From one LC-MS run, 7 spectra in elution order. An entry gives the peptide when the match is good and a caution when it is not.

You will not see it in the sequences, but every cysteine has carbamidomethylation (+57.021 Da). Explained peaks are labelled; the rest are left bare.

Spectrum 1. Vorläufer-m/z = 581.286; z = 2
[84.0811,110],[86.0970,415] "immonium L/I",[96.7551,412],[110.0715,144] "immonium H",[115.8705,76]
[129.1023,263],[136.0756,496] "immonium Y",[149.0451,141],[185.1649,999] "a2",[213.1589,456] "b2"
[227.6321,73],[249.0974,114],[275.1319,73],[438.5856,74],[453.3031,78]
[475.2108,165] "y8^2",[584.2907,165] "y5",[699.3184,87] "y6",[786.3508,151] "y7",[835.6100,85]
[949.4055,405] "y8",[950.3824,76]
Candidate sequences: {"LVYSN(deam)GQHSR": "probable"}
From protein: Cytosol aminopeptidase domain-containing protein (TRIADDRAFT_37059, B3RJ17)

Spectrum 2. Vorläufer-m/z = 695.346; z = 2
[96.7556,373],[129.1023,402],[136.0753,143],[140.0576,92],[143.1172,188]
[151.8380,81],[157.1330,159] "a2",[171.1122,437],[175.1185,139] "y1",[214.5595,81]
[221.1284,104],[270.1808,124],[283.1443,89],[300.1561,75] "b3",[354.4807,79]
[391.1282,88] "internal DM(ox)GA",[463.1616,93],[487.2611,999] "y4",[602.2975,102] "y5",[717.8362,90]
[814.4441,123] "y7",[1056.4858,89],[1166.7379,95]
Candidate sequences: {"AIDM(ox)GAIVDPSQR as its M+1 isotope": "probable"}
From protein: Aldehyde dehydrogenase domain-containing protein (TRIADDRAFT_23891, B3RW19)

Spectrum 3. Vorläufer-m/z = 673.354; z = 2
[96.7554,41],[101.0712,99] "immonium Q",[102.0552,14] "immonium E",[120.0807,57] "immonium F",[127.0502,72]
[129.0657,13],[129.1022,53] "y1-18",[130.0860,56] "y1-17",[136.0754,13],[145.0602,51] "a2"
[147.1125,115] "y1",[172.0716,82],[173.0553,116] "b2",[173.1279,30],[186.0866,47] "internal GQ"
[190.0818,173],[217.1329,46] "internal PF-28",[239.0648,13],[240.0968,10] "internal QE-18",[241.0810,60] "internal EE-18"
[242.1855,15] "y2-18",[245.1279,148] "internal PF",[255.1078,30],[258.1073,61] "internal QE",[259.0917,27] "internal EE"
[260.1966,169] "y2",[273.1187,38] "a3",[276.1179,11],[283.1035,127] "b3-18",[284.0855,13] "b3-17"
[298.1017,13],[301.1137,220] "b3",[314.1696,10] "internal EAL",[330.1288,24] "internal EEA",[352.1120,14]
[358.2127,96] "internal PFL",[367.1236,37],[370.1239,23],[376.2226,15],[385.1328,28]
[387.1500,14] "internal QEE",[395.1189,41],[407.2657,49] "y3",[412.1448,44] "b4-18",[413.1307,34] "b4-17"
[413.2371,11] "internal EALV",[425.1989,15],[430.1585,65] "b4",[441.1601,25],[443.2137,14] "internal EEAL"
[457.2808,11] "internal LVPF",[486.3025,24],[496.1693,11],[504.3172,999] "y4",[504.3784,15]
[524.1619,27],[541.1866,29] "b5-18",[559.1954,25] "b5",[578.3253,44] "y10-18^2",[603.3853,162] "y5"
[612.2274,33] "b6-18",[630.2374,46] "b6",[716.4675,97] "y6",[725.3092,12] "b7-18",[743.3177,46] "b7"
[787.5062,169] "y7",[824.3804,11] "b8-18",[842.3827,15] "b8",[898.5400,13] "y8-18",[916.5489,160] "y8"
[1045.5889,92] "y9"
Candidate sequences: {"N(deam)GQEEALVPFLK": "secure"}
From protein: Cytosol aminopeptidase domain-containing protein (TRIADDRAFT_28416, B3S3I1)

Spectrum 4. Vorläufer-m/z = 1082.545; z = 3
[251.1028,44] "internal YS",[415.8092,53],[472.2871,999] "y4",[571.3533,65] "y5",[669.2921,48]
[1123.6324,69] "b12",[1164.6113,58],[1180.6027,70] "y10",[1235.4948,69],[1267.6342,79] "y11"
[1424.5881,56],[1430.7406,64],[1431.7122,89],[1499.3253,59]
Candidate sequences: {"KQGGAVGGELILGGSDPNYYSGQFNYVPLSR as its M+2 isotope": "uncertain"}

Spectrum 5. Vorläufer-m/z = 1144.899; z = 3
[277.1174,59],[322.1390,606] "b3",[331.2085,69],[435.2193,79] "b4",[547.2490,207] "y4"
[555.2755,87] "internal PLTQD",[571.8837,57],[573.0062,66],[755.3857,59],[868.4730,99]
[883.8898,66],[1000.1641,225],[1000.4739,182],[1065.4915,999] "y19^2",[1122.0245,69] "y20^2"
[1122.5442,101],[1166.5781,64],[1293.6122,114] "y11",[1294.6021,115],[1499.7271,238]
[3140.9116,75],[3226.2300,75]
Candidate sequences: {"TGYLPLTQDSLIPGPIGYHDYQGIAVDENER as its M+1 isotope": "uncertain"}

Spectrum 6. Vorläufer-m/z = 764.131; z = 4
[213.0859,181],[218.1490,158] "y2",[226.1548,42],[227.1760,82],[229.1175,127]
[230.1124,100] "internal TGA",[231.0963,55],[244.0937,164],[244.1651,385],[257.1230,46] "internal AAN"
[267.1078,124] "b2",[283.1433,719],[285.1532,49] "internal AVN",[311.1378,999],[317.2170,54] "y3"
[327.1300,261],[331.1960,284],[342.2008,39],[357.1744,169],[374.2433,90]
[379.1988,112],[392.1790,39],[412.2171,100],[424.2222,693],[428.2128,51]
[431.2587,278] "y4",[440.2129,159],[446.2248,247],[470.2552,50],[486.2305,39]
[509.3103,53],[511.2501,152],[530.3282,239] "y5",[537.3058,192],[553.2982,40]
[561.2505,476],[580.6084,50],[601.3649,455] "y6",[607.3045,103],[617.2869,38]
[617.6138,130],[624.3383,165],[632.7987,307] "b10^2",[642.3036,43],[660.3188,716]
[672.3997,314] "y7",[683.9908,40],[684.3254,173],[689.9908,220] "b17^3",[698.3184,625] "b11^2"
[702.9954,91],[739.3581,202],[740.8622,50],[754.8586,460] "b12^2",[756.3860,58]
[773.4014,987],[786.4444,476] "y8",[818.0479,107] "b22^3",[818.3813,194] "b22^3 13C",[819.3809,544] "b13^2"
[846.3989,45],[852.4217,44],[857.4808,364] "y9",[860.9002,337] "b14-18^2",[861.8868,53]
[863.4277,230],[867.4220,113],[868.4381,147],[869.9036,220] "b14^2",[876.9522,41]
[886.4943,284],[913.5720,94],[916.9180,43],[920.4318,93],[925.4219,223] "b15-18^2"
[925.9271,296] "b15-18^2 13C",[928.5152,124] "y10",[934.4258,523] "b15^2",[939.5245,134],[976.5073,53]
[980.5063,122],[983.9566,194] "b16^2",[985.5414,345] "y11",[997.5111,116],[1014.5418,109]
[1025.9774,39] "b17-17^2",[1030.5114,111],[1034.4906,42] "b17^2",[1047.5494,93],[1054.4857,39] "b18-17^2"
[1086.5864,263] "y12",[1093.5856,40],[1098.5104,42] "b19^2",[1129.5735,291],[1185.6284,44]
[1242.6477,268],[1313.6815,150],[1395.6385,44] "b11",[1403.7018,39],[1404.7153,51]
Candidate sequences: {"HEQEIERDLNMIETEVTGAANAAVNVAK as its M+1 isotope": "secure"}
From protein: Receptor expression-enhancing protein (TRIADDRAFT_37376, B3RSD9)

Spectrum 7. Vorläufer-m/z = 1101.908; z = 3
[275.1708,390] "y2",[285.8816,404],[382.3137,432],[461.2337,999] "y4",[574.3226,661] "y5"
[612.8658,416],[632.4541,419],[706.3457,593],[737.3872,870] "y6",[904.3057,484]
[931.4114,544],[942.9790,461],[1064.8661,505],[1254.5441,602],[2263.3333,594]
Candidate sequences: {"KLPNELVM(ox)LIADAVLGSDDQQIWYIADQK as its M+1 isotope": "uncertain"}

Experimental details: In terms of species, the sample is from Trichoplax sp. H2. The sample: material: whole animals. Proteolysis: trypsin. Instrument: Q Exactive; fragmentation: HCD.